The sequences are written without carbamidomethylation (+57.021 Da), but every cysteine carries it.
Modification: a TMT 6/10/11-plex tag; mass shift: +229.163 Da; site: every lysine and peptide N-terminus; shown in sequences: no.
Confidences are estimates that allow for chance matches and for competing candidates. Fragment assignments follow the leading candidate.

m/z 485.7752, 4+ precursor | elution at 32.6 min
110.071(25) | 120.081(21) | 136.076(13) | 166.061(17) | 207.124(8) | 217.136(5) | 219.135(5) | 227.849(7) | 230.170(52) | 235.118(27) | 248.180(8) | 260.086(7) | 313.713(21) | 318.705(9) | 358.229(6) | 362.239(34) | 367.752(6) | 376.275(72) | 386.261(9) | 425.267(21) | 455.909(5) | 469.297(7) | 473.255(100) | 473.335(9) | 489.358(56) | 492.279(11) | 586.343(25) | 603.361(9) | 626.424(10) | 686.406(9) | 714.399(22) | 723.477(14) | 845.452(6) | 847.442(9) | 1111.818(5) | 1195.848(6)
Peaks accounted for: immonium H at 110.071; int. PH-CO at 207.124; whole tag at 230.170; int. PH at 235.118; int. SGD at 260.086; y3²⁺ at 313.713; b2 at 358.229; y4²⁺ at 362.239; y1 at 376.275; b3 at 473.255; y2 at 489.358; b4 at 586.343; y3 at 626.424; a5 at 686.406; b5 at 714.399; y4 at 723.477; b6 at 845.452
Best match: GADLQMLSGDPHLK
Est. probability: 0.90
Modifications: only the fixed ones
Elemental formula: C79[13C]8H144N20[15N]2O25S
Calculated monoisotopic mass: 1939.0603 Da
Protein: Retinol-binding protein 3 (RBP3, P10745)
Protein's organism: Homo sapiens
Measured neutral mass: 1939.072 Da
Cleavage: one end was not made by the enzyme
Residues the ladder does not order: G1-A2, L7-D10

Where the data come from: The analysed material came from Homo sapiens. Conditions of this sample: material: vitreous humor. Digestion was done with trypsin. MS/MS on Orbitrap Exploris 480, fragmentation by HCD.